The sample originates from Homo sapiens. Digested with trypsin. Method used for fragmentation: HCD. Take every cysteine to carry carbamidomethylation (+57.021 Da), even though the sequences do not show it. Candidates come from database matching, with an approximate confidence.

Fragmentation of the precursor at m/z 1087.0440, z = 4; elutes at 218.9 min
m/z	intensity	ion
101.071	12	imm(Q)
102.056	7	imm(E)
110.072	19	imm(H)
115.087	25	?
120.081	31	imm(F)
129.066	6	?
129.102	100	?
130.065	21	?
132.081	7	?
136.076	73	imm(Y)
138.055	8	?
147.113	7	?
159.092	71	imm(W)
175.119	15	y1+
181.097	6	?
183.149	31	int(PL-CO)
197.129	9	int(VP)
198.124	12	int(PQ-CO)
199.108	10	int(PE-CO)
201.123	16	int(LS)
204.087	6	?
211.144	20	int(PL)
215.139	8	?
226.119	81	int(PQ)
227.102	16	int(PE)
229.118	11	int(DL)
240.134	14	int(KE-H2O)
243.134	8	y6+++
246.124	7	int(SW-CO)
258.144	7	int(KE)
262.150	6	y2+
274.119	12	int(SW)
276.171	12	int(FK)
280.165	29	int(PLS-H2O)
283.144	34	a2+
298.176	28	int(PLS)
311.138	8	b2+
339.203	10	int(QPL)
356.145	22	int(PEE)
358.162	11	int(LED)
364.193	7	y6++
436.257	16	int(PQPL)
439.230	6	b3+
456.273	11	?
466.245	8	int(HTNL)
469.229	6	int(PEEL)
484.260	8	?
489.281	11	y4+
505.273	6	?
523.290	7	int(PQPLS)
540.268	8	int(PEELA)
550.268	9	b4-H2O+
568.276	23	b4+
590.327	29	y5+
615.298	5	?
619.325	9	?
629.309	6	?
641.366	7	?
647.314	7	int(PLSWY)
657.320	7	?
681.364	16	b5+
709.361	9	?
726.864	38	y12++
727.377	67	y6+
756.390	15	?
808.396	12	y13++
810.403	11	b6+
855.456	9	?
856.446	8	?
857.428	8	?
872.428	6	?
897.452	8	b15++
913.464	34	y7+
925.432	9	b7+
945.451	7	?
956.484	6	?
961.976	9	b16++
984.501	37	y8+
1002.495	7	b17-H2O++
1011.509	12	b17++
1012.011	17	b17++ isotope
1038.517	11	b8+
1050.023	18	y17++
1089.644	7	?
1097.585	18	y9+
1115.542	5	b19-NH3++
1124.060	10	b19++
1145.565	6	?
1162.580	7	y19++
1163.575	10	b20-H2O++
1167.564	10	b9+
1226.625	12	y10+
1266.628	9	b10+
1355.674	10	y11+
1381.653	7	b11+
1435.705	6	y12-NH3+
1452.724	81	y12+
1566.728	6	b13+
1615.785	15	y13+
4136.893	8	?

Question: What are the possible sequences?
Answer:
1. YFKELEDLEVDGQKVEVPQPLSWYPEELAWHTNLSR: very strong, 99%

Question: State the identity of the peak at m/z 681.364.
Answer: The ion at m/z 681.364 is b5+, corresponding to the first 5 residues (YFKEL), charge 1+.

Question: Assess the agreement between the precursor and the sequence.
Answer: Taking 1087.0418 as the calculated m/z, the error equals +2.1 ppm.

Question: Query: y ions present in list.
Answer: y1, y2, y4, y5, y6, y7, y8, y9, y10, y11, y12, y13, y17 and y19.

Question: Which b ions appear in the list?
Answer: b2, b3, b4, b5, b6, b7, b8, b9, b10, b11, b13, b15, b16, b17 and b19.